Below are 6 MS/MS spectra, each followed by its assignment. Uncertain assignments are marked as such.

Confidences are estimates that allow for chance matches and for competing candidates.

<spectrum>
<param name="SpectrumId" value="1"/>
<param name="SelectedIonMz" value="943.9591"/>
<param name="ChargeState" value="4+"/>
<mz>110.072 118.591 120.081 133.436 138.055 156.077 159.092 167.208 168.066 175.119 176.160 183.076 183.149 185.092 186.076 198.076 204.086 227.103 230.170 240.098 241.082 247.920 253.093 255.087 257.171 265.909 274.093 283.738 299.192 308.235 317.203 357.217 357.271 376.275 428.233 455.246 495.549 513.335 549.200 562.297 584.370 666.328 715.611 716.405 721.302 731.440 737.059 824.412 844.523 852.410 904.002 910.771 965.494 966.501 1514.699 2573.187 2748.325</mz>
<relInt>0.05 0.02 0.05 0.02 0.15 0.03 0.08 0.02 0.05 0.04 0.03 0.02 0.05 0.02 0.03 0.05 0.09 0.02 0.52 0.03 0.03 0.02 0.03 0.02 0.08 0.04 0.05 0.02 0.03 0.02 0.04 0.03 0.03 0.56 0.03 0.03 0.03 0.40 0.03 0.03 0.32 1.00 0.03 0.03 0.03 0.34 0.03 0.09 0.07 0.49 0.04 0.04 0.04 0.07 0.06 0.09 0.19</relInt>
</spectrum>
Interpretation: [TMT6plex]-SSFDWLTGSSTDPLVDHTS[Phospho]PSSDSLLFAHK[TMT6plex] (prob. 25%); alternatively [TMT6plex]-SSFDWLT[Phospho]GSSTDPLVDHTSPSSDSLLFAHK[TMT6plex] (prob. 10%); alternatively [TMT6plex]-SSFDWLTGS[Phospho]STDPLVDHTSPSSDSLLFAHK[TMT6plex] (prob. 10%); alternatively [TMT6plex]-SSFDWLTGSS[Phospho]TDPLVDHTSPSSDSLLFAHK[TMT6plex] (prob. 10%)
Labelled peaks for the leading candidate: 666.33 b4+, 376.28 y1+, 230.17 intact tag, 852.41 b5+, 513.34 y2+, 731.44 y4+, 584.37 y3+, 824.41 a5+, 257.17 y2++, 159.09 imm. W, 844.52 y5+, 110.07 imm. H, 120.08 imm. F, 965.49 b6+, 317.20 b1+, 562.30 internal PLVDH, 253.09 internal DH, 185.09 internal PS

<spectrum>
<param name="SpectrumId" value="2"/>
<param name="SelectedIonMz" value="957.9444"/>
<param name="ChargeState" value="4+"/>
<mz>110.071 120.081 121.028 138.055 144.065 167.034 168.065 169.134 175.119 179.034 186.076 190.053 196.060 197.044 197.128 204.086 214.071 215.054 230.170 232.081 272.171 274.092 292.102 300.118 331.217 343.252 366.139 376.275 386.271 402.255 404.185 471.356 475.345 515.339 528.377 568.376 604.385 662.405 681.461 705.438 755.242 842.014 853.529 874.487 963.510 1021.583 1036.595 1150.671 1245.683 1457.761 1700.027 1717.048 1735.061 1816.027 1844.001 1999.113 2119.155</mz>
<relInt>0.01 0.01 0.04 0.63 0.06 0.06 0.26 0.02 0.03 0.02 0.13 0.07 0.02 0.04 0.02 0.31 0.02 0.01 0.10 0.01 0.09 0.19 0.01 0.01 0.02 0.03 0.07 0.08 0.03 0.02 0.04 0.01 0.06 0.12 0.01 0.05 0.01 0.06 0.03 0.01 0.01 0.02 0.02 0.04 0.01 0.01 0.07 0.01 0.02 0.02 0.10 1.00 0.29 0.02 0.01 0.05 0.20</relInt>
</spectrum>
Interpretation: [Acetyl]-M[Oxidation]ITS[Phospho]ELPVLQDSTNETTAHSDAGSELEETEVK[TMT6plex] (prob. 10%); alternatively [Acetyl]-M[Oxidation]ITSELPVLQDSTNETTAHSDAGS[Phospho]ELEETEVK[TMT6plex] (prob. 10%); alternatively [Acetyl]-M[Oxidation]ITSELPVLQDS[Phospho]TNETTAHSDAGSELEETEVK[TMT6plex] (prob. 10%); alternatively [Acetyl]-M[Oxidation]ITSELPVLQDSTNETTAHS[Phospho]DAGSELEETEVK[TMT6plex] (prob. 10%)
Labelled peaks for the leading candidate: 230.17 intact tag, 376.28 y1+, 190.05 b1+, 475.35 y2+, 404.19 b3+, 604.39 y3+, 110.07 imm. H, 705.44 y4+, 963.51 y6+

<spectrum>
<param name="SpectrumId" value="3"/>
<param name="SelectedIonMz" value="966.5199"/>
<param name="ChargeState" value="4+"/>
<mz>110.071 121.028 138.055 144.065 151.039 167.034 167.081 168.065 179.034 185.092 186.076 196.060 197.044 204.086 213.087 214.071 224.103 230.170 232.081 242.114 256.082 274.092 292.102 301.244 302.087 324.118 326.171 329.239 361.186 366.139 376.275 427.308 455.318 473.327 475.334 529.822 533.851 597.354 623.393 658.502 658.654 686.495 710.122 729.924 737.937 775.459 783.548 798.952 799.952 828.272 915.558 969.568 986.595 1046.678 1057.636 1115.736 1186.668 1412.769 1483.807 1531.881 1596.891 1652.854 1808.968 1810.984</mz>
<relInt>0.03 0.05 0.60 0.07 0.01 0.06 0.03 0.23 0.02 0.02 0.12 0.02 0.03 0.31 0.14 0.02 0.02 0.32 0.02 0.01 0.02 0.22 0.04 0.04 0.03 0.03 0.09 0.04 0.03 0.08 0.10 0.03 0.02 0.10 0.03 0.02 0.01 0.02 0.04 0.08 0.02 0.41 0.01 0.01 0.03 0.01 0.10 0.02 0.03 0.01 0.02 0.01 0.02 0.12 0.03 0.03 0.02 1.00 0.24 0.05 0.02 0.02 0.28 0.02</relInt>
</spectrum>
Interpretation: [TMT6plex]-VK[TMT6plex]PPPS[Phospho]PTTEGPSLQPDLAPEEAAGTQRPK[TMT6plex] (prob. 85%); alternatively [TMT6plex]-VK[TMT6plex]PPPSPT[Phospho]TEGPSLQPDLAPEEAAGTQRPK[TMT6plex] (prob. 5%); alternatively [TMT6plex]-VK[TMT6plex]PPPSPTT[Phospho]EGPSLQPDLAPEEAAGTQRPK[TMT6plex] (prob. 5%)
Chemical formula: C159[13C]12H280N40[15N]3O55P
Labelled peaks for the leading candidate: 1412.77 y11+, 686.50 b2+, 230.17 intact tag, 1808.97 y15+, 1483.81 y12+, 213.09 internal PD, 1046.68 b6-H3PO4+, 376.28 y1+, 473.33 y2+, 783.55 b3+, 326.17 internal PDL, 658.50 a2+, 1531.88 b11-H3PO4+, 329.24 b1+, 301.24 a1+, 1057.64 y8+, 167.08 internal PS-H2O, 737.94 b10-H3PO4++, 1186.67 y9+, 185.09 internal PS, 798.95 y13++, 986.60 y7+, 1596.89 y13+, 455.32 y2-H2O+, 915.56 y6+, 224.10 internal GPS-H2O, 242.11 internal GPS, 969.57 y7-NH3+

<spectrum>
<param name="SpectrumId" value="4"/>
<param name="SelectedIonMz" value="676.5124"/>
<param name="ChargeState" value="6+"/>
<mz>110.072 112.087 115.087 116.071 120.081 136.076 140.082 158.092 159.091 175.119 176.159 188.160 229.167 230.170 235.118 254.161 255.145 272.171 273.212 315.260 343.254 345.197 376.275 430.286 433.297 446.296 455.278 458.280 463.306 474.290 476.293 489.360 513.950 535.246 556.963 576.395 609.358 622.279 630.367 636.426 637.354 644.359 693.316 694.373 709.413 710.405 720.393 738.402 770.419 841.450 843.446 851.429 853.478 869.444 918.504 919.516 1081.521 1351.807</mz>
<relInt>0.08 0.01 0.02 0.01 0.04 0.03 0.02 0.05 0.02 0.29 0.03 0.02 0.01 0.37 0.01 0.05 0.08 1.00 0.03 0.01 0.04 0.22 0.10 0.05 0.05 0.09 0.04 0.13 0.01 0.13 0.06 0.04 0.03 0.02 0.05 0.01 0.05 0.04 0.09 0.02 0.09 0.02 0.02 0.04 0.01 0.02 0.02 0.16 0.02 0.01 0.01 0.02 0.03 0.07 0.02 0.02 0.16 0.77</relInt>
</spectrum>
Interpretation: [TMT6plex]-LHSFESHK[TMT6plex]DEIFQVQWSPHNETILASSGTDR (prob. 90%)
Chemical formula: C174[13C]8H275N47[15N]2O56
Labelled peaks: 230.17 intact tag, 175.12 y1+, 110.07 imm. H, 158.09 y1-NH3+, 556.96 b10+++, 120.08 imm. F, 622.28 y6+, 343.25 b1+, 513.95 b9+++, 693.32 y7+, 159.09 imm. W, 535.25 y5+, 770.42 b9++, 112.09 imm. R-NH3, 315.26 a1+

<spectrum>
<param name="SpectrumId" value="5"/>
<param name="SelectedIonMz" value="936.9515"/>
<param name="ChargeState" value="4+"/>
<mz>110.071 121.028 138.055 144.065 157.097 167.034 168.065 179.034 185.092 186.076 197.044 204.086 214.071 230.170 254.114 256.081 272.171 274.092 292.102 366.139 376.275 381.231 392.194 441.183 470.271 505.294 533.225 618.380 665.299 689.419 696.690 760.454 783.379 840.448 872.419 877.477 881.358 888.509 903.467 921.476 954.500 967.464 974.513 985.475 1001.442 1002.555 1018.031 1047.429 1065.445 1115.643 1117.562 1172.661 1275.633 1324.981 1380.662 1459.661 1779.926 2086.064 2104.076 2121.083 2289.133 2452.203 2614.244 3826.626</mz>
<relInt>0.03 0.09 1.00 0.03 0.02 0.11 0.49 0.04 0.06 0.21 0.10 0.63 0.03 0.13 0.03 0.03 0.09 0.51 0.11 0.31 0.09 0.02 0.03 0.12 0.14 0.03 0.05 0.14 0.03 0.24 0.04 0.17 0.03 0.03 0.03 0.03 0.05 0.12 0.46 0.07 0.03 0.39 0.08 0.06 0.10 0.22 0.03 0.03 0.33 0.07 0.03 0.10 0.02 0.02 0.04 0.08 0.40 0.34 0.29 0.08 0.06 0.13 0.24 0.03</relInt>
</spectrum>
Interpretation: [TMT6plex]-QFIAAQNLGPASGHGTPASSPSSSSLPSPM[Oxidation]S[Phospho]PTPR (prob. 90%)
Chemical formula: C154[13C]4H252N44[15N]O56PS
Labelled peaks: 1779.93 b16+, 967.46 y9-H3PO4+, 1065.45 y9+, 2104.08 b20-H2O+, 689.42 b4+, 1002.56 b7+, 760.45 b5+, 470.27 y4+, 618.38 b3+, 230.17 intact tag, 441.18 y7++, 888.51 b6+, 1172.66 b9+, 1001.44 y9-CH4SO+, 272.17 y2+, 974.51 b18++, 1115.64 b8+, 2289.13 b22-NH3+, 881.36 y7+, 533.23 y9++, 1047.43 y9-H2O+, 1018.03 b19++, 392.19 y7-H3PO4++, 110.07 imm. H, 783.38 y7-H3PO4+, 505.29 b2+, 1275.63 b25-NH3++

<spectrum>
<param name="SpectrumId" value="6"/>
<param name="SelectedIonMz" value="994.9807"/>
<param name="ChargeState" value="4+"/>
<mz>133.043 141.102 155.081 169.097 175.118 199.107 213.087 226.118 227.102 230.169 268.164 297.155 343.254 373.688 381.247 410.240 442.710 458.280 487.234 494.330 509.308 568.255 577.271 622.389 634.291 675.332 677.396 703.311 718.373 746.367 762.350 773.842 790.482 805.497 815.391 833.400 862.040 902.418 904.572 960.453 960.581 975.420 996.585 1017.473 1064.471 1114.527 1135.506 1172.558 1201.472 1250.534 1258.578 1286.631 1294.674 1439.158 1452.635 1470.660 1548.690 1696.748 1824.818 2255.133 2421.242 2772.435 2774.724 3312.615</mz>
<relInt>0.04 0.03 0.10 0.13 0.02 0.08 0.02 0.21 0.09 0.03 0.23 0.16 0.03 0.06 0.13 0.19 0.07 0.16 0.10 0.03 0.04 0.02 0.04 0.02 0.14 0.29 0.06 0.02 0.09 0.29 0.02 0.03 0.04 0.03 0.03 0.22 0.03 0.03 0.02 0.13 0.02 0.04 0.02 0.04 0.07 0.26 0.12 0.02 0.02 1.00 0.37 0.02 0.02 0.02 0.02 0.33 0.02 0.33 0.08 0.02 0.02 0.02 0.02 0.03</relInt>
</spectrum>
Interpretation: [TMT6plex]-LDC[Carbamidomethyl]GASC[Carbamidomethyl]AADPGAALPAVLLGAPEPDSGPGPTQGSWER (prob. 99%)
Chemical formula: C167[13C]4H267N46[15N]O58S2
Labelled peaks: 1250.53 b10+, 1258.58 y12+, 1696.75 y16+, 1470.66 y14+, 746.37 b5+, 675.33 b4+, 1114.53 y10+, 268.16 internal PAV, 833.40 b6+, 226.12 internal PGA, 410.24 internal PGAAL, 297.16 internal PGAA, 458.28 b2+, 634.29 y5+, 169.10 internal PA, 381.25 internal LPAV, 960.45 y8+, 1135.51 b9+, 155.08 internal PG, 227.10 internal PE, 718.37 a5+, 199.11 internal PT, 1824.82 y18+, 1064.47 b8+, 133.04 imm. C(cam), 577.27 y4+, 975.42 b7-H2O+, 1017.47 y9+, 343.25 b1+, 141.10 internal PA-CO, 230.17 intact tag, 815.39 b6-H2O+, 494.33 internal PAVLL, 213.09 internal DP, 762.35 y6+, 175.12 y1+, 1452.64 y14-H2O+

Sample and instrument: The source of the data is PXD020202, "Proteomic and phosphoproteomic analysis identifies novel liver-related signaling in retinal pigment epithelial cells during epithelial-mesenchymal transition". The sample was taken from Homo sapiens. Proteins were digested with trypsin. The mass spectrometer used for acquisition was Q Exactive. Note that fragments of known charge are reported as if singly charged.